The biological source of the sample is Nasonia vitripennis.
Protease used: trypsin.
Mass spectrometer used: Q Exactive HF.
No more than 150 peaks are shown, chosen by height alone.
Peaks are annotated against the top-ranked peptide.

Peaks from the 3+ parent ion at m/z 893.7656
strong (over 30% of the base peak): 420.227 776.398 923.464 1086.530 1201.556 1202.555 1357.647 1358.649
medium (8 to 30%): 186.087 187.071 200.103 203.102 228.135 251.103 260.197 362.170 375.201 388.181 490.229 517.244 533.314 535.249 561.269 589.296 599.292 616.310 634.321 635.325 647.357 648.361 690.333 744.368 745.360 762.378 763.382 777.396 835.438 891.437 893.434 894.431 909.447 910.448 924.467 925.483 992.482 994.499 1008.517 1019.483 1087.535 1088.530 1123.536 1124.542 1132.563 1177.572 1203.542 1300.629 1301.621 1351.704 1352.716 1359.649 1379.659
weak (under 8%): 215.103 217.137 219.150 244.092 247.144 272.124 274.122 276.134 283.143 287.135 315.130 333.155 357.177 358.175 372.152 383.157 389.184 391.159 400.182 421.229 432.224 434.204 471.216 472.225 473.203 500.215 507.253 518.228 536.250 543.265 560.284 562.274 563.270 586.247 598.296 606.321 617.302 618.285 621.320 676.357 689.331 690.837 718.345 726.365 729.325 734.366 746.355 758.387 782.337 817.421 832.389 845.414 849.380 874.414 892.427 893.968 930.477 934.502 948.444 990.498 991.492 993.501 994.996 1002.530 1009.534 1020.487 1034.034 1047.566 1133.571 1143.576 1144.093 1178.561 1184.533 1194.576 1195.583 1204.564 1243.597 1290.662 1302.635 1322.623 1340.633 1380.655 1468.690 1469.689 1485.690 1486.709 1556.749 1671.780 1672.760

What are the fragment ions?
186.087 -> internal GQ, 187.071 -> internal DA, 200.103 -> internal AQ, 203.102 -> b2, 215.103 -> internal VD, 219.150 -> internal FV-CO, 228.135 -> internal VQ, 244.092 -> internal EN, 247.144 -> internal FV, 260.197 -> y2, 272.124 -> internal GVD, 274.122 -> internal LC(+57.02), 276.134 -> internal QF, 287.135 -> internal TGQ, 315.130 -> internal DAQ, 333.155 -> internal GQF, 357.177 -> internal ENL, 362.170 -> internal FVD, 372.152 -> internal DAQG, 375.201 -> internal QFV, 388.181 -> b4, 389.184 -> b4 M+1, 391.159 -> internal FEN, 400.182 -> internal QGVD, 420.227 -> y3, 421.229 -> y3 M+1, 432.224 -> internal GQFV, 434.204 -> internal TGQF, 490.229 -> internal QFVD, 507.253 -> a5, 517.244 -> b5-H2O, 518.228 -> b5-NH3, 533.314 -> y4, 535.249 -> b5, 536.250 -> b5 M+1, 606.321 -> a6, 616.310 -> b6-H2O, 634.321 -> b6, 635.325 -> b6 M+1, 647.357 -> y5, 648.361 -> y5 M+1, 744.368 -> b7-H2O, 745.360 -> b7-NH3, 758.387 -> y6-H2O, 762.378 -> b7, 763.382 -> b7 M+1, 776.398 -> y6, 777.396 -> y6 M+1, 891.437 -> b8-H2O, 909.447 -> b8, 910.448 -> b8 M+1, 923.464 -> y7, 924.467 -> y7 M+1, 990.498 -> b9-H2O, 991.492 -> b9-NH3, 1008.517 -> b9, 1086.530 -> y8, 1087.535 -> y8 M+1, 1088.530 -> y8 M+2, 1123.536 -> b10, 1124.542 -> b10 M+1, 1184.533 -> y9-NH3, 1194.576 -> b11, 1195.583 -> b11 M+1, 1201.556 -> y9, 1202.555 -> y9 M+1, 1300.629 -> y10, 1322.623 -> b12, 1340.633 -> y11-NH3, 1357.647 -> y11, 1358.649 -> y11 M+1, 1359.649 -> y11 M+2, 1379.659 -> b13, 1380.655 -> b13 M+1, 1468.690 -> y12-NH3, 1469.689 -> y12-NH3 M+1, 1485.690 -> y12, 1556.749 -> y13, 1671.780 -> y14

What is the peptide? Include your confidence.
1. TTGQFVQFVDAQGVDYFENLC(+57.02)LK (prob. 99%)

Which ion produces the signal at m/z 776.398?
The signal at m/z 776.398 corresponds to y6, namely the last 6 residues (ENLCLK), charge 1+.

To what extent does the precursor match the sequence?
Computed m/z 893.7635, giving +2.4 ppm error.